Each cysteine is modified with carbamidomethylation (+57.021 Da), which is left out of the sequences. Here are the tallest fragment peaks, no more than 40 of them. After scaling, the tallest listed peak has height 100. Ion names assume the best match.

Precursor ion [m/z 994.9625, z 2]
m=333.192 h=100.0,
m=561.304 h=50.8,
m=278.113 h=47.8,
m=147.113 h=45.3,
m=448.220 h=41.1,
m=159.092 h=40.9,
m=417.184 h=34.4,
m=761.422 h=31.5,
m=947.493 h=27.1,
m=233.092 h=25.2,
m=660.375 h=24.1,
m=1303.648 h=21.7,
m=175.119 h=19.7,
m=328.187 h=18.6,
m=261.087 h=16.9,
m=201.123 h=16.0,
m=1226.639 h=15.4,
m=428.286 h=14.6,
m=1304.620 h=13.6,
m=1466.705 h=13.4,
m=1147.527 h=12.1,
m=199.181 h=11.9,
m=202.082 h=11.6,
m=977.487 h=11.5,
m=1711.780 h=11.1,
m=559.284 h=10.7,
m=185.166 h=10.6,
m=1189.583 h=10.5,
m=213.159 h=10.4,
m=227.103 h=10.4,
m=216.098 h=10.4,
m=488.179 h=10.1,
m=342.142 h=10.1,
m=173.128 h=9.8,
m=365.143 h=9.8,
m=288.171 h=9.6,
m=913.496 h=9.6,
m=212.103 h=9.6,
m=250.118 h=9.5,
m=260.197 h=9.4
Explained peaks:
* 147.113 = y1
* 159.092 = immonium W
* 173.128 = int. TV-CO
* 185.166 = int. VL-CO
* 201.123 = int. TV
* 202.082 = int. NS
* 213.159 = int. VL
* 250.118 = a2
* 261.087 = b2-NH3
* 278.113 = b2
* 328.187 = int. VLD
* 333.192 = y2
* 365.143 = b3
* 448.220 = y3
* 561.304 = y4
* 660.375 = y5
* 761.422 = y6
* 947.493 = y7
* 1189.583 = y9
* 1303.648 = y10
* 1466.705 = y11
* 1711.780 = y14
Interpretation: YNSGTYNNQWTVLDWK (confidence 99%)
Formula: C91H125N23O28
Error: +2.0 ppm
Share of listed intensity explained: 70%
Backbone bonds with an ion: 12 of 15
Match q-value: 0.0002
Protein match: Putative phospholipase B-like 3 (Y54F10AM.8, Q9BL07)
Location: 350-365
Neutral mass: 1987.910 Da

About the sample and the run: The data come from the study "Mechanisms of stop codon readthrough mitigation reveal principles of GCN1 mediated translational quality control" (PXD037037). The study covers Caenorhabditis elegans and Homo sapiens. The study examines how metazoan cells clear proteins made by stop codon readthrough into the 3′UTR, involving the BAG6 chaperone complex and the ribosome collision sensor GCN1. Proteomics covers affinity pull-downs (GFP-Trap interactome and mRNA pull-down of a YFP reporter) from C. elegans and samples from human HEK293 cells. Protease: trypsin. Tandem mass spectra were obtained on Q Exactive HF by means of HCD fragmentation.